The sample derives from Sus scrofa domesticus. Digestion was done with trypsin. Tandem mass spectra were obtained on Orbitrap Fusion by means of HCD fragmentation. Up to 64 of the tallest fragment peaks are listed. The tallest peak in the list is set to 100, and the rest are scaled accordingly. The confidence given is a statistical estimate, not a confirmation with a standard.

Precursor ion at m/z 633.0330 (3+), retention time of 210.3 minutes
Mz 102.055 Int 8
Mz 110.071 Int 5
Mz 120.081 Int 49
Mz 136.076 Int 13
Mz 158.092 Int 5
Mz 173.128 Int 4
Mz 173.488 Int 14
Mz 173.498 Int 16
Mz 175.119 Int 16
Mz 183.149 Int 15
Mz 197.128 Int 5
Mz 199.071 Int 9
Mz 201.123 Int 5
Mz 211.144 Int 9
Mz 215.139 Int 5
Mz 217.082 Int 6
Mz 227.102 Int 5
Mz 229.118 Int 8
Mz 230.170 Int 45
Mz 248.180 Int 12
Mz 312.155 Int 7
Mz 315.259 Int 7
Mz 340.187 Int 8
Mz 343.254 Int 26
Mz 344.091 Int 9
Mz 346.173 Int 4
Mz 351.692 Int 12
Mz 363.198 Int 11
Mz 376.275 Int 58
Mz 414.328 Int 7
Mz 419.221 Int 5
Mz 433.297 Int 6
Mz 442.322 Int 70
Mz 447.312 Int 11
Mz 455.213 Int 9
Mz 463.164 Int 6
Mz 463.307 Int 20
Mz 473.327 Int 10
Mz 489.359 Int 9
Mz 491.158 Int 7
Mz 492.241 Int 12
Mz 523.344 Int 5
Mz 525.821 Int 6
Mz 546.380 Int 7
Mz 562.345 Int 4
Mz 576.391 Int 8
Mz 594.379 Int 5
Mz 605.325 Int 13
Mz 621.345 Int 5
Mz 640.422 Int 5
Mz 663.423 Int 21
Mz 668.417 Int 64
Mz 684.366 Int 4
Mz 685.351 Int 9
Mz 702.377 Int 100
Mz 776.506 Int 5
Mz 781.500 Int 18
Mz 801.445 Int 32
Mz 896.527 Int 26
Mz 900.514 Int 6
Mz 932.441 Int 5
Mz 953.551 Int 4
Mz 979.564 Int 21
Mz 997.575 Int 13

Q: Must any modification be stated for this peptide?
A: Yes, modified as follows: a TMT 6/10/11-plex tag on the N-terminus.

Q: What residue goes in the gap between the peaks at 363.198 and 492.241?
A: That is a gap of 129.043, so it matches glutamate (E) (residue mass 129.043).

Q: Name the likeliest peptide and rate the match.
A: (+229.16)-LVPELDTVVPLESTR - 99%

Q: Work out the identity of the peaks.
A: 175.12 y1, 363.20 y3, 492.24 y4, 605.33 y5, 702.38 y6, 351.69 y6(2+), 801.45 y7, 900.51 y8, 343.25 b1, 442.32 b2, 668.42 b4, 781.50 b5, 896.53 b6, 997.58 b7, 158.09 y1-NH3, 346.17 y3-NH3, 684.37 y6-H2O, 685.35 y6-NH3, 979.56 b7-H2O, 315.26 a1, 414.33 a2, 640.42 a4, 173.13 TV-CO internal, 183.15 PL-CO internal, 197.13 VP internal, 199.07 DT-H2O internal, 201.12 TV internal, 211.14 PL internal, 217.08 DT internal, 227.10 PE internal, 229.12 LD internal, 340.19 PEL internal, 455.21 PELD internal, 102.06 imm E, 230.17 whole tag

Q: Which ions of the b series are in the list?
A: b1, b2, b4, b5, b6 and b7.

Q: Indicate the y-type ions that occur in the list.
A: y1, y3, y4, y5, y6, y7 and y8.

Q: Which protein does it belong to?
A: Propionyl-CoA carboxylase beta chain, mitochondrial (PCCB, P79384), residues 298 to 312; number of other genes with the same peptide: 14.